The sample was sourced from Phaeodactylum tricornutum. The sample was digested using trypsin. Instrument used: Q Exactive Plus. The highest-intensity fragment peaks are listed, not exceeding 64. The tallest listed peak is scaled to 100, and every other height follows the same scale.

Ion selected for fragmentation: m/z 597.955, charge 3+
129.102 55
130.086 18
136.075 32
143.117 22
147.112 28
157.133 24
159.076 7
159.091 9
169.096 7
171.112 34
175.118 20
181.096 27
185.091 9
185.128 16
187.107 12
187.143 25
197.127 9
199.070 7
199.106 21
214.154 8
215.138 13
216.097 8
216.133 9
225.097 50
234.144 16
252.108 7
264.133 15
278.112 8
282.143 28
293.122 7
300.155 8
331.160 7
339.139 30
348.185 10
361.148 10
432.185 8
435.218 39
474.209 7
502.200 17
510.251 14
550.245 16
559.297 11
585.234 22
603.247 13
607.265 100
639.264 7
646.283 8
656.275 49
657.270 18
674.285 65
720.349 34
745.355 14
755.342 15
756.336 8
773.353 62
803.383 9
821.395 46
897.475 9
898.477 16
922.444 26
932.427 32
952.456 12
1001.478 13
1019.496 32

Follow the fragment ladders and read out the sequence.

The neutral mass calculated from the precursor m/z 597.955 and charge 3+ is 1790.843 Da.

Here is the y series, read from the C-terminus and starting from water plus a proton (19.018):
y1 147.112: +128.094 = K
y2 234.144: +87.032 = S
y3 348.185: +114.041 = N
y4 435.218: +87.033 = S
y5 550.245: +115.027 = D
y6 607.265: +57.020 = G
y7 720.349: +113.084 = L/I
y8 821.395: +101.046 = T
y9 922.444: +101.049 = T
y10 1019.496: +97.052 = P
From the last y ion to the intact peptide (MH+): 772.35 = an unread stretch

In the b series, reading runs from the N-terminus and begins at a proton (1.007):
b2 225.097: +224.090 = a gap consistent with H + S
b3 339.139: +114.042 = N
b4 502.200: +163.061 = Y
b5 603.247: +101.047 = T
b6 674.285: +71.038 = A
b7 773.353: +99.068 = V

These singly charged ions give only part of the sequence: [224.090]NYTAVPTTLGDSNSK. L is written for L/I.

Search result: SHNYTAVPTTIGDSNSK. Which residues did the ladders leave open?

SH weighs 224.091, for the gap of 224.090.
Whole peptide: calculated 1790.844 Da, measured 1790.843.

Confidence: secure
Ion assignments:
mz,ion
129.102,y1-H2O+
130.086,y1-NH3+
136.075,Imm-Y
143.117,int. AV-CO
147.112,y1+
171.112,int. AV
181.096,int. PT-H2O
187.143,int. TI-CO
197.127,int. VP
199.106,int. PT
215.138,int. TI
216.133,y2-H2O+
225.097,b2+
234.144,y2+
252.108,int. HN
278.112,int. NY
282.143,int. PTT-H2O
293.122,b5-H2O++
300.155,int. PTT
331.160,y3-NH3+
339.139,b3+
348.185,y3+
435.218,y4+
474.209,a4+
502.200,b4+
510.251,y10++
550.245,y5+
585.234,b5-H2O+
603.247,b5+
607.265,y6+
656.275,b6-H2O+
674.285,b6+
720.349,y7+
745.355,a7+
755.342,b7-H2O+
773.353,b7+
803.383,y8-H2O+
821.395,y8+
922.444,y9+
1001.478,y10-H2O+
1019.496,y10+